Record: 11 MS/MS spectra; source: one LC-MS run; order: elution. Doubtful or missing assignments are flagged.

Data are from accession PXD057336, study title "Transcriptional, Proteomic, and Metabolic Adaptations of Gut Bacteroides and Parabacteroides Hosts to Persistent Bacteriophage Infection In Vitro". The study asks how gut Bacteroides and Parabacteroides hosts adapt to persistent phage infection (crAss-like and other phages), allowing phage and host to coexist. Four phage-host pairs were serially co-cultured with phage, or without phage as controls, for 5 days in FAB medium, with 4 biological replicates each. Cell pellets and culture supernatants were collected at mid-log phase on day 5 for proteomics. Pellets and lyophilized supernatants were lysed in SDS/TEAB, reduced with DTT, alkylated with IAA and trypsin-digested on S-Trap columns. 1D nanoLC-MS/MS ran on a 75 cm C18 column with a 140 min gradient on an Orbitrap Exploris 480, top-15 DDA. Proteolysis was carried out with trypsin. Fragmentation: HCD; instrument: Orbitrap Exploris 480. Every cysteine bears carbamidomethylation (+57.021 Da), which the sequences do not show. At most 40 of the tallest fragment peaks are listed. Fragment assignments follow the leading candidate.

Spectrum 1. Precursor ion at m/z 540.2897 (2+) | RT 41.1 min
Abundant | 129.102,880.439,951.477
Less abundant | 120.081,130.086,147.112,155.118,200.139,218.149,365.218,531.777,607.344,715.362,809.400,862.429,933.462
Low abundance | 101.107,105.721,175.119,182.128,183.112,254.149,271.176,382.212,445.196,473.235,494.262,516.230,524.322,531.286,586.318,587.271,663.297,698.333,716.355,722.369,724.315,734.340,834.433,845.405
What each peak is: y1+ (147.112) | y2+ (218.149) | y3+ (365.218) | y4+ (494.262) | y5+ (607.344) | y6+ (722.369) | y7+ (809.400) | y8+ (880.439) | y9+ (951.477) | b2+ (200.139) | b3+ (271.176) | b5+ (473.235) | b6+ (586.318) | b7+ (715.362) | b8+ (862.429) | b9+ (933.462) | y1-H2O+ (129.102) | y1-NH3+ (130.086) | b2-H2O+ (182.128) | b2-NH3+ (183.112) | b3-NH3+ (254.149) | b7-NH3+ (698.333) | b8-NH3+ (845.405) | a1+ (101.107) | a8+ (834.433) | prec-H2O++ (531.286) | prec-NH3++ (531.777) | F immonium (120.081)
Peptide candidates:
* KAASDLEFAK [near certain, 99%]

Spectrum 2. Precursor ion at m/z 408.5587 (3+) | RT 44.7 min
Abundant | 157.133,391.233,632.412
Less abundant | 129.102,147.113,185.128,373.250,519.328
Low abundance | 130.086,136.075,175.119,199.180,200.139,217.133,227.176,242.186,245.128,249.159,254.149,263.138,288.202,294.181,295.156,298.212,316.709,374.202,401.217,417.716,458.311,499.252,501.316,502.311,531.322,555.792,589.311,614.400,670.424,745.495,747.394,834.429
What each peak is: y1+ (175.119) | y2+ (288.202) | y4+ (531.322) | y6+ (747.394) | y6++ (374.202) | y7+ (834.429) | y7++ (417.716) | y8++ (499.252) | y9++ (555.792) | b2+ (227.176) | a2+ (199.180) | Y immonium (136.075)
Peptide candidates:
* ILYSTDKDLR [very likely, 90%]
Apparently also in the isolation window: AIIKPFK [z=2] - y1+ (147.113) | b2+ (185.128) | y2+ (294.181) | b3+ (298.212) | y3+ (391.233) | y4+ (519.328) | y5+ (632.412) | b6+ (670.424) | y6+ (745.495)

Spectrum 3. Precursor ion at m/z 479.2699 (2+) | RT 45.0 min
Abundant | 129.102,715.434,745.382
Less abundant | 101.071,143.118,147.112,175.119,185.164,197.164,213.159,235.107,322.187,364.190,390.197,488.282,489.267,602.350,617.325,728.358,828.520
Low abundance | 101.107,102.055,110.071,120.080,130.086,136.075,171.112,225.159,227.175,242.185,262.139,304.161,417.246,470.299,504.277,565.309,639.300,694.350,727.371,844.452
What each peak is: y1+ (175.119) | y2+ (304.161) | y3+ (417.246) | y4+ (488.282) | y5+ (617.325) | y6+ (745.382) | y7+ (844.452) | b2+ (213.159) | y6-H2O+ (727.371) | y6-NH3+ (728.358) | y6-H2O++ (364.190) | a2+ (185.164) | Q immonium (101.071) | E immonium (102.055)
Peptide candidates:
* LVQEALER [near certain, 99%]
Apparently also in the isolation window: KIIIVGADK [z=2] - y1+ (147.112) | b2+ (242.185) | y2+ (262.139) | y4+ (390.197) | y5+ (489.267) | y6+ (602.350) | y7+ (715.434) | y8+ (828.520)

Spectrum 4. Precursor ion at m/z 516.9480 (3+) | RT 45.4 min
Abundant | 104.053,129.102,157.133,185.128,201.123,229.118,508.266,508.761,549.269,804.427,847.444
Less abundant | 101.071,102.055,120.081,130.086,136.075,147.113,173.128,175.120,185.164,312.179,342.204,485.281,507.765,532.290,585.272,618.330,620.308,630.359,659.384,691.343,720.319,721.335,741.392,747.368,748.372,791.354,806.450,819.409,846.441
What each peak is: y1+ (175.120) | y5+ (659.384) | y6+ (806.450) | Q immonium (101.071) | E immonium (102.055) | M immonium (104.053) | F immonium (120.081)
Peptide candidates:
* MNKQQLFENIKR [very likely, 90%]
Apparently also in the isolation window: VELAAPGM(ox)TK [z=2] - y1+ (147.113) | b2+ (229.118) | b3+ (342.204) | y5+ (549.269) | y6+ (620.308) | y7+ (691.343) | y8+ (804.427)

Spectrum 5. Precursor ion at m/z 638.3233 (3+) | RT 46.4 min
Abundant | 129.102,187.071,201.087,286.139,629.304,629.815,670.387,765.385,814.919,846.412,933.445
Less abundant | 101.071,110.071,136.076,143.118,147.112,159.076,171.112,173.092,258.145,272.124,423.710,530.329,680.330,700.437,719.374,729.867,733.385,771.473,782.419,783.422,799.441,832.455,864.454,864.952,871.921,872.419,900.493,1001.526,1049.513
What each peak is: y1+ (147.112) | y6+ (782.419) | y15++ (871.921) | b2+ (171.112) | y1-H2O+ (129.102) | a2+ (143.118) | Q immonium (101.071) | y6+ isotope (783.422) | y15++ isotope (872.419)
Peptide candidates:
* VAGSTDKEVEDGQFFRK [toss-up, 60%]

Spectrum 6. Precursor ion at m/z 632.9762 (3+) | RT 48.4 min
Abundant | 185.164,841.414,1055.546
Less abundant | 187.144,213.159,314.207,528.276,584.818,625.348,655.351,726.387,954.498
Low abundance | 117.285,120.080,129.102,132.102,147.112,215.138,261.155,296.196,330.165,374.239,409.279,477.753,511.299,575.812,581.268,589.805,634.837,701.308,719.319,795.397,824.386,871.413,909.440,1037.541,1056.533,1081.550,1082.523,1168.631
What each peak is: y1+ (132.102) | y8+ (871.413) | y10+ (1081.550) | y11++ (589.805) | b7+ (719.319) | y2-H2O+ (215.138) | b7-H2O+ (701.308)
Peptide candidates:
* SKGSEETPPITSHPESTI [very likely, 90%]

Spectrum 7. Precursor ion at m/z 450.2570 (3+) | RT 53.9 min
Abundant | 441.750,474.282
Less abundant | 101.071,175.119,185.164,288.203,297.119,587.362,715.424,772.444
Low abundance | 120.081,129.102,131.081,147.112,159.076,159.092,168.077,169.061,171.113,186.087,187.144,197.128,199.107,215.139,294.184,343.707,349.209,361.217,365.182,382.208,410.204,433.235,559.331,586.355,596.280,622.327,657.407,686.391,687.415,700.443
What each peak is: y1+ (175.119) | y3+ (361.217)
Peptide candidates:
* KVYAIDNALVSR [toss-up, 60%]
Apparently also in the isolation window: QGQIWIR [z=2] - b2+ (186.087) | y2+ (288.203) | y3+ (474.282) | y4+ (587.362) | y5+ (715.424) | y6+ (772.444)

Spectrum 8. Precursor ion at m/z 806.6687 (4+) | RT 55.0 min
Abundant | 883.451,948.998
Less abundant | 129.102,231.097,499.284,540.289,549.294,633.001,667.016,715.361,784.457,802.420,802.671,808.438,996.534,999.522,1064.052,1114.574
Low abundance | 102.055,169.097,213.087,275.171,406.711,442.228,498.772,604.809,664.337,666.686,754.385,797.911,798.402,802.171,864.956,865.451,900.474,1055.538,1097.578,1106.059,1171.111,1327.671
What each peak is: y2+ (275.171) | y7+ (784.457) | y15++ (864.956) | y16++ (900.474) | y17++ (948.998) | y17+++ (633.001) | y18++ (999.522) | y18+++ (666.686) | y19++ (1064.052) | y20++ (1114.574) | y21++ (1171.111) | b5+ (499.284) | b7+ (715.361) | b8++ (406.711) | b9+ (883.451) | b9++ (442.228) | b10+ (996.534) | b10++ (498.772) | b11+ (1097.578) | b11++ (549.294) | b13+ (1327.671) | b13++ (664.337) | y1-H2O+ (129.102) | y19-NH3++ (1055.538) | y20-NH3++ (1106.059) | b11-H2O++ (540.289) | b12-H2O++ (604.809) | prec-H2O++++ (802.171) | prec-NH3++++ (802.420) | int PA (169.097) | int TE-H2O (213.087) | int TE (231.097) | E immonium (102.055) | y18+++ isotope (667.016) | prec-NH3++++ isotope (802.671) | y15++ isotope (865.451)
Peptide candidates:
* KAAEVSEPALTETPAEEATKEEKPVEAIQK [very likely, 90%]

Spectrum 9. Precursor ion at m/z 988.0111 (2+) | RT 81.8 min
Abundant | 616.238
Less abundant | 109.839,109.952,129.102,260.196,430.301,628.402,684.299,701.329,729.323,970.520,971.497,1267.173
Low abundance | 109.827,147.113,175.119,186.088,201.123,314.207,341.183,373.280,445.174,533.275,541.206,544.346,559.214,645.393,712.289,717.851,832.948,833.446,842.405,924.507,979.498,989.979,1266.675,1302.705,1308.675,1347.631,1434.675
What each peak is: y1+ (147.113) | y2+ (260.196) | y3+ (373.280) | y6+ (628.402) | y12+ (1308.675) | y15++ (832.948) | b11+ (1347.631) | y1-H2O+ (129.102) | prec-NH3++ (979.498) | y15++ isotope (833.446)
Peptide candidates:
* YFKDIEADHLDPASLLK [very likely, 90%]

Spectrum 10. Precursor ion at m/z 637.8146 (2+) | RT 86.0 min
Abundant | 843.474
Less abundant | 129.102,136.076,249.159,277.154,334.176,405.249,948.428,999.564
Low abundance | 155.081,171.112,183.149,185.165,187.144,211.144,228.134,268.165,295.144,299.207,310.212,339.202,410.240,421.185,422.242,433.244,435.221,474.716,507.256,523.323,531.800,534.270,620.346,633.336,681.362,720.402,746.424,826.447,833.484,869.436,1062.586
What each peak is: y7+ (948.428) | y7++ (474.716) | b2+ (171.112) | b3+ (228.134) | y1-H2O+ (129.102) | Y immonium (136.076)
Peptide candidates:
* GLGVPCFYFSK [very likely, 90%]

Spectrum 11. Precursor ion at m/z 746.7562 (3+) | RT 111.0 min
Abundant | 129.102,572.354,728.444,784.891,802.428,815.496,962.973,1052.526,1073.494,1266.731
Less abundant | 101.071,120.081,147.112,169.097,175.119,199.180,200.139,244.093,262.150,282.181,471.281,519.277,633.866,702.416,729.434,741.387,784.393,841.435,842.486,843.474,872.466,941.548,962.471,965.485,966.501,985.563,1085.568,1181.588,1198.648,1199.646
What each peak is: y1+ (175.119) | y5+ (572.354) | y7+ (728.444) | y8+ (842.486) | y10+ (1085.568) | y11+ (1198.648) | b8+ (941.548) | b8++ (471.281) | a2+ (199.180) | Q immonium (101.071) | F immonium (120.081) | y11+ isotope (1199.646)
Peptide candidates:
* ILKVDPFQVLDQNGVGQLVR [very likely, 90%]